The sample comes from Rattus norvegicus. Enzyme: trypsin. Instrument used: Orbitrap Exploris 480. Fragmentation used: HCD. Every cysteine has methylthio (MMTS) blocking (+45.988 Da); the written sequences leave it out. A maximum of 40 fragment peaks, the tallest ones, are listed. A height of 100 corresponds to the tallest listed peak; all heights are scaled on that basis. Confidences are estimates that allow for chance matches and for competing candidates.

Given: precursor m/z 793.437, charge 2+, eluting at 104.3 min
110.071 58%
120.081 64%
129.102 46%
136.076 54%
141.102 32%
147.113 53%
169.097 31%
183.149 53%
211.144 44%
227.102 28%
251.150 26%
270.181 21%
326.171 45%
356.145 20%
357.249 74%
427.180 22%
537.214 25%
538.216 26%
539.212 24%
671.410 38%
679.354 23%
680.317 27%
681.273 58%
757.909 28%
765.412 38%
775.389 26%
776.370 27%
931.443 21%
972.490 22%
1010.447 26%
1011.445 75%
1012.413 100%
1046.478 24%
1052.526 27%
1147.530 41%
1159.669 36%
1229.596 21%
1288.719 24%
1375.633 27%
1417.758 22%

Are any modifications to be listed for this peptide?
No, none.

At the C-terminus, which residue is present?
Lysine (K)

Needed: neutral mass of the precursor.
Computed: 1584.859 Da. Method: (m/z − 1.00728) × 2.

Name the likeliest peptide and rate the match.
APEEFDLLSQVPLK - 90%

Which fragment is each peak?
[(147.113, "y1"), (357.249, "y3"), (671.410, "y6"), (1159.669, "y10"), (1288.719, "y11"), (1417.758, "y12"), (757.909, "y13 2+"), (169.097, "b2"), (427.180, "b4"), (1229.596, "b11"), (129.102, "y1-H2O"), (141.102, "a2"), (356.145, "internal PEE"), (120.081, "F immonium")]

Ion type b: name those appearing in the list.
b2, b4 and b11.